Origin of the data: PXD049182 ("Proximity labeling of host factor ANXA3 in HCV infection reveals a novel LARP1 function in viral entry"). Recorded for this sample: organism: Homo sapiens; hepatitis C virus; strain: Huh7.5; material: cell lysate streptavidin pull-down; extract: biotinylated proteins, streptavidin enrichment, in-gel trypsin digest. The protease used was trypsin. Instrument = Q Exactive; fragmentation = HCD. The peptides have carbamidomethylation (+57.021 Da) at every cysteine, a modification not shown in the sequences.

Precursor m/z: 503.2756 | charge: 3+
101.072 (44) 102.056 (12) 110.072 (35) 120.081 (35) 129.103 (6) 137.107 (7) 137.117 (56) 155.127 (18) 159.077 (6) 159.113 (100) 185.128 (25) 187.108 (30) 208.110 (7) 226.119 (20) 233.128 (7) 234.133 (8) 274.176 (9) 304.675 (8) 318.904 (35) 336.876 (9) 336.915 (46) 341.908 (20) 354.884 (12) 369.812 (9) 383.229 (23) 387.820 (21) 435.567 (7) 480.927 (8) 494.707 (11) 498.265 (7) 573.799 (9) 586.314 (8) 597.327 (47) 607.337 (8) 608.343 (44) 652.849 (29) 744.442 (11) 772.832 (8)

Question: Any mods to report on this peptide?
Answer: Yes, modified as follows: a heavy SILAC label on K8 and a heavy SILAC label on R13.

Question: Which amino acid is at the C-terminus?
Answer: Arginine, i.e. R.

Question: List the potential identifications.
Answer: SVQPQSHK(+8.01)PQPTR(+10.01) - very high

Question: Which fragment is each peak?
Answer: 185.128 y1; 383.229 y3; 608.343 y5; 304.675 y5²⁺; 744.442 y6; 597.327 y10²⁺; 187.108 b2; 652.849 y11-NH3²⁺; 159.113 a2; 226.119 int(QP); 274.176 int(HK(+8.01)); 101.072 immonium Q; 110.072 immonium H

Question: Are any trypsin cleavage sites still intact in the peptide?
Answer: No.

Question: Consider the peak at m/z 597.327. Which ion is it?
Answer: At m/z 597.327 the ion is y10²⁺, which denotes the last 10 residues (PQSHKPQPTR), charge 2+.

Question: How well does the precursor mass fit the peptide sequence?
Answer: The computed m/z is 503.2747; the error is therefore +1.8 ppm.